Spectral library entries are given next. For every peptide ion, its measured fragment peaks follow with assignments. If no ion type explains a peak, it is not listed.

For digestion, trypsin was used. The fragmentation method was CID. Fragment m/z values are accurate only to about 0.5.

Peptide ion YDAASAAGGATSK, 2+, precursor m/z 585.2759
m=576.48 h=100 precursor-H2O^2+
m=749.46 h=65 y9
m=891.57 h=32 y11
m=520.36 h=31 y6
m=279.20 h=23 b2
m=820.47 h=18 y10
m=662.38 h=17 y8
m=650.34 h=15 b7
m=421.25 h=13 b4
m=350.22 h=10 b3
m=490.25 h=9 b5-H2O
m=750.43 h=9 y9 iso1
m=663.26 h=9 y8 iso1
m=651.42 h=9 b7 iso1
m=463.41 h=9 y5
m=632.46 h=6 b7-H2O
m=892.44 h=5 y11 iso1
m=508.19 h=5 b5
Probability correct: 99%